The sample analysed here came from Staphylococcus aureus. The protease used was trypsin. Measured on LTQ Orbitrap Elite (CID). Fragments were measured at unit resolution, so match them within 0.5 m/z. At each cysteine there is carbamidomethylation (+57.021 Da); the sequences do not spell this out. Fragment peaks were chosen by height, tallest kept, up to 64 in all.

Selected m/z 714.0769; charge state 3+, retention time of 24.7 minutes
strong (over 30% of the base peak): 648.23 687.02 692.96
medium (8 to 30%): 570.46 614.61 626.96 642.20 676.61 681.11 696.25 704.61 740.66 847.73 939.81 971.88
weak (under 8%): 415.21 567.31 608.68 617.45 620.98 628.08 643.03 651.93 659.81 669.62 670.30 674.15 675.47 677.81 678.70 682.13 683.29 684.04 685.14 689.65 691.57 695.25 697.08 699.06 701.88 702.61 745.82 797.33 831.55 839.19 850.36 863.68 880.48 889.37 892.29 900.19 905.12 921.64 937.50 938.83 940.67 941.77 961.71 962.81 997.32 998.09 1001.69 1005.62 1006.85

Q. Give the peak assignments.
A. 415.21 y5; 570.46 y11 2+; 676.61 y13 2+; 740.66 y14 2+; 847.73 y16 2+; 614.61 y17 3+; 971.88 y18 2+; 648.23 y18 3+; 681.11 y19 3+; 642.20 y18-H2O 3+

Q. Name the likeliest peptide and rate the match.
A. VVTM(+15.99)TIKPDKIRDVIGPGGK
Estimated confidence: 99%
Other possibilities: -